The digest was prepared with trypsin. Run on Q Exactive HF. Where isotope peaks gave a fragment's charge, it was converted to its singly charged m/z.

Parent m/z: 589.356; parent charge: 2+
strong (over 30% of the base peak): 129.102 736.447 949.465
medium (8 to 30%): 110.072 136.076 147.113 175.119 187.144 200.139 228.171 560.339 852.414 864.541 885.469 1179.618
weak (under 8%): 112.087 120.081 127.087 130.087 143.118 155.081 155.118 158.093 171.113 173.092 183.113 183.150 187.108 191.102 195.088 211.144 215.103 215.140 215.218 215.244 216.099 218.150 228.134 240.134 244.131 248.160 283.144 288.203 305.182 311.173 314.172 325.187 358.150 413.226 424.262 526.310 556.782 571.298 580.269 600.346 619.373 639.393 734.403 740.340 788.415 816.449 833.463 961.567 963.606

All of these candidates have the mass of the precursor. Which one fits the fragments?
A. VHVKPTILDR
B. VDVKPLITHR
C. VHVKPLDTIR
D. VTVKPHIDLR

B; VDVKPLITHR.

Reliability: 0.99
Fragment annotation: 736.447 y6, 175.119 y1, 110.072 immonium H, 864.541 y7, 215.103 b2, 963.606 y8, 413.226 y3, 158.093 y1-NH3, 526.310 y4, 639.393 y5, 314.172 b3, 112.087 immonium R-NH3, 187.108 a2